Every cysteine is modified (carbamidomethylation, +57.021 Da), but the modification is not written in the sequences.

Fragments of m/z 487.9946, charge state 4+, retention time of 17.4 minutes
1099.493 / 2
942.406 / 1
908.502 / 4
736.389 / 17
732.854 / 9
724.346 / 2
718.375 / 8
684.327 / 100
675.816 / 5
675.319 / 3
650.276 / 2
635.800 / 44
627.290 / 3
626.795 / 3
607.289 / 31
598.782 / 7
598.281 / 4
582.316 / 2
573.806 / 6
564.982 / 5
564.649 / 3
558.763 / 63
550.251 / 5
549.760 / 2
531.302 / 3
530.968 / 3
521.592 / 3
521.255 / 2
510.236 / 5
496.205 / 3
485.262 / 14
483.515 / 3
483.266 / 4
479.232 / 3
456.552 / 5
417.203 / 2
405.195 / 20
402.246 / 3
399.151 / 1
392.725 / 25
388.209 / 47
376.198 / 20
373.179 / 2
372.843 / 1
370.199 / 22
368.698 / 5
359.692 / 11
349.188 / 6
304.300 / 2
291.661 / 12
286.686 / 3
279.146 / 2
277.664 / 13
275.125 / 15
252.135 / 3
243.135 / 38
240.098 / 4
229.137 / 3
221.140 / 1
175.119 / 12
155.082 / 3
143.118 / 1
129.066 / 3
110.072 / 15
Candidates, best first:
1) HHLPPPGPPGEDYSHRR (confident)
Chemical formula: C86H125N29O24; Monoisotopic mass: 1947.9452 Da; Explained intensity: 82%; Backbone bonds with an ion: 11 of 16; Species: Homo sapiens; Measured neutral mass: 1947.949 Da; Order not fixed by the main ion series: G10-E11, Y13-R16
Assignments:
* 110.072 = Imm-H
* 155.082 = internal-PG
* 175.119 = y1
* 243.135 = b4(2+)
* 252.135 = internal-PPG
* 275.125 = b2
* 291.661 = b5(2+)
* 349.188 = internal-PPPG
* 359.692 = y5(2+)
* 368.698 = b7(2+)
* 370.199 = b3-H2O
* 372.843 = y9(3+)
* 388.209 = b3
* 399.151 = internal-PGED
* 405.195 = y10(3+)
* 417.203 = y6(2+)
* 456.552 = y12(3+)
* 485.262 = b4
* 496.205 = internal-PPGED
* 510.236 = y8(2+)
* 521.255 = y14(3+)
* 521.592 = y14(3+)+i
* 549.760 = y9-H2O(2+)
* 550.251 = y9-NH3(2+)
* 558.763 = y9(2+)
* 582.316 = b5
* 598.281 = y10-H2O(2+)
* 598.782 = y10-NH3(2+)
* 607.289 = y10(2+)
* 626.795 = y11-H2O(2+)
* 627.290 = y11-NH3(2+)
* 635.800 = y11(2+)
* 675.319 = y12-H2O(2+)
* 675.816 = y12-NH3(2+)
* 684.327 = y12(2+)
* 718.375 = y5
* 724.346 = y13-NH3(2+)
* 732.854 = y13(2+)
* 736.389 = b7
* 1099.493 = y9-NH3

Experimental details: Sample: Homo sapiens. Experimental condition: strain: U2OS; material: cells; method: Q Exactive HF; fraction: F4. Proteolytic enzyme: trypsin. Ions fragmented via HCD.